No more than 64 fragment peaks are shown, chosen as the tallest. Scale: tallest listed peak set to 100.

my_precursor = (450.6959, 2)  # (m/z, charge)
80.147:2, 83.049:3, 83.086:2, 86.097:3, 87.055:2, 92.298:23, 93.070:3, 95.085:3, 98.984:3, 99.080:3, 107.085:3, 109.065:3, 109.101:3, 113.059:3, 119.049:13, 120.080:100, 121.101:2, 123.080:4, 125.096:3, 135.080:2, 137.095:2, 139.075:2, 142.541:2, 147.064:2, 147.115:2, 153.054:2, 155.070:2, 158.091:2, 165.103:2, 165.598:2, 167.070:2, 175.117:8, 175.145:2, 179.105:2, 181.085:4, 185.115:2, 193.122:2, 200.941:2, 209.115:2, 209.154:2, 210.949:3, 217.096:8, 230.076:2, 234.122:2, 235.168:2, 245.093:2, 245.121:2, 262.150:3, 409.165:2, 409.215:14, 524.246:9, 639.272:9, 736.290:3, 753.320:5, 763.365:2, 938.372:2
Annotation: 87.055 -> immonium N; 120.080 -> immonium F; 158.091 -> y1-NH3; 175.117 -> y1; 230.076 -> internal-ND; 234.122 -> a2; 245.093 -> b2-NH3; 245.121 -> y2-NH3; 262.150 -> y2; 409.215 -> y3; 524.246 -> y4; 639.272 -> y5; 736.290 -> y6-NH3; 753.320 -> y6
Candidate: FNDDFSR
Confidence in the match: 99%
Molecular formula: C39H53N11O14
Precursor error: -0.1 ppm
Intensity explained: 55%
Precursor neutral mass: 899.377 Da

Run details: Proteins were proteolysed with trypsin. Fragmentation was done with HCD.